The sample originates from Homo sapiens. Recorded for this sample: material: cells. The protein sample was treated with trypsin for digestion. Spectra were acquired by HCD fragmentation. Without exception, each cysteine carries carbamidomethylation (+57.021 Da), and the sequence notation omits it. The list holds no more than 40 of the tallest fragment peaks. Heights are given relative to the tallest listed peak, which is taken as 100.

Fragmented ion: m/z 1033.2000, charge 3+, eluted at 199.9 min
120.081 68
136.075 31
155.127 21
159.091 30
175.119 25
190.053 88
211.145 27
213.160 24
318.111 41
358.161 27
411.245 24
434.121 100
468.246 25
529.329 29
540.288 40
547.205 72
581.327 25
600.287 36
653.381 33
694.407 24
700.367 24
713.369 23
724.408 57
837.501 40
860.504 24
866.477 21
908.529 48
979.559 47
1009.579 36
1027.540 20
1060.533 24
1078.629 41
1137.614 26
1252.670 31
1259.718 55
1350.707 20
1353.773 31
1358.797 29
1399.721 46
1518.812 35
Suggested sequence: LPLQELWVVFDDSGVFDQTALAIEHVR
Reliability: very high
Mods: none
Elemental formula: C143H217N35O42
Monoisotopic mass: 3096.5920 Da
Precursor mass error: -4.5 ppm
Matched intensity: 46%
From protein: SHC SH2 domain-binding protein 1 (SHCBP1, Q8NEM2)
Position in protein: 173-199
Species: Homo sapiens
Measured neutral mass: 3096.578 Da
Order not shown by the fragments: L1-P2, L3-E5, W7-V8, F10-V15, D17-Q18, A22-I23, H25-V26
Fragment ions:
120.081,immonium F
724.408,y(6)
908.529,y(8)
979.559,b(8)
1399.721,y(12)
1078.629,b(9)
837.501,y(7)
540.288,y(4)
1009.579,y(9)
1252.670,y(11)
159.091,immonium W
211.145,b(2)
175.119,y(1)
581.327,b(5)
468.246,internal PLQE
411.245,y(3)
694.407,b(6)
700.367,y(12)²⁺
1027.540,precursor-NH3³⁺